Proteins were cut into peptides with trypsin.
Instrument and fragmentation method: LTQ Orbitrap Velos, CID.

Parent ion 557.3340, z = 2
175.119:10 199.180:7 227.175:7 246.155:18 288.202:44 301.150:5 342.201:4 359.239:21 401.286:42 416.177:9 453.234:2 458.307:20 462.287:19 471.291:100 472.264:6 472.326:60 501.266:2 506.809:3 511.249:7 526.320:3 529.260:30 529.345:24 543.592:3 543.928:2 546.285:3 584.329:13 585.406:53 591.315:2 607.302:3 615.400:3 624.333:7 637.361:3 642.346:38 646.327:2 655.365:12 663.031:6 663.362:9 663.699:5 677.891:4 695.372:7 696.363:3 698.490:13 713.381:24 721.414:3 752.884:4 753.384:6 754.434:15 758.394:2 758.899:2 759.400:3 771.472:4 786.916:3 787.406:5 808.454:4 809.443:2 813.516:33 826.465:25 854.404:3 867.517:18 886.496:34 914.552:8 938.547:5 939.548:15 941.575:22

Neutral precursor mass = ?
First m/z − 1.00728, then × 2: 1112.653 Da.

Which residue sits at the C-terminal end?
Arginine, symbol R.

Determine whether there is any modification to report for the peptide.
No, none to report.

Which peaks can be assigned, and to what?
175.119 y1; 199.180 LL-CO internal; 227.175 LL internal; 288.202 y2; 301.150 b3; 342.201 DLL internal; 401.286 y3; 416.177 b4; 462.287 y8-H2O²⁺; 471.291 y8²⁺; 472.326 y4; 501.266 a5; 506.809 y9²⁺; 511.249 b5-H2O; 529.260 b5; 585.406 y5; 624.333 b6-H2O; 642.346 b6; 695.372 b7-H2O; 698.490 y6; 713.381 b7; 808.454 b8-H2O; 809.443 b8-NH3; 813.516 y7; 826.465 b8; 939.548 b9; 941.575 y8

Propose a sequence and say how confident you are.
TAQDLLAIIR
ID confidence: 99%

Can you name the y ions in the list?
y1, y2, y3, y4, y5, y6, y7, y8 and y9.

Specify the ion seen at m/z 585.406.
The identity of the m/z 585.406 peak is y5: the last 5 residues (LAIIR), charge 1+.

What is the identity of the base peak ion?
At m/z 471.291: y8²⁺, corresponding to the last 8 residues (QDLLAIIR), charge 2+.

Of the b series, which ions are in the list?
b3, b4, b5, b6, b7, b8 and b9.